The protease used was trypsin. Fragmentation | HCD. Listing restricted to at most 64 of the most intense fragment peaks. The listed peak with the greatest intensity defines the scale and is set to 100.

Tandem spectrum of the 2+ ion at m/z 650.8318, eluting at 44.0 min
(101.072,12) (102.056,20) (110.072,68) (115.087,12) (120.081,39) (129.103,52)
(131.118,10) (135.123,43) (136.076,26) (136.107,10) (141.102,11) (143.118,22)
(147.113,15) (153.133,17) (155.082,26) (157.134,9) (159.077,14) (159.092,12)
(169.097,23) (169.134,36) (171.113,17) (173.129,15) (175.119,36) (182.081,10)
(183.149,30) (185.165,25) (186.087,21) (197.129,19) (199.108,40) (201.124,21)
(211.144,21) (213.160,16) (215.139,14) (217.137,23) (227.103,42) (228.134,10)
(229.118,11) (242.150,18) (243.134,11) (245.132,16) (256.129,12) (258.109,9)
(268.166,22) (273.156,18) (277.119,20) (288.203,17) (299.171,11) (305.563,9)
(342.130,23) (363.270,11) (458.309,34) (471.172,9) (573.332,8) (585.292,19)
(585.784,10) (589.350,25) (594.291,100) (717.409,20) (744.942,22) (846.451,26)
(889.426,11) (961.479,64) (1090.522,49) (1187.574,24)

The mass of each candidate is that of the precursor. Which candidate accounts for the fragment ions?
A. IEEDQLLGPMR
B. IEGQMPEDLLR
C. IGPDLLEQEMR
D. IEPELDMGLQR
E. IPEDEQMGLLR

(E)
Series b and y, matched ions: 4 for A, 5 for B, 5 for C, 5 for D and 11 for E.

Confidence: very strong
Peak annotations: {"imm Q": 101.072, "imm E": 102.056, "y1": 175.119, "a2": 183.149, "b2": 211.144, "y2": 288.203, "int PED": 342.130, "y4": 458.309, "int PEDE": 471.172, "y5": 589.350, "y10++": 594.291, "y6": 717.409, "y7": 846.451, "y8": 961.479, "y9": 1090.522, "y10": 1187.574}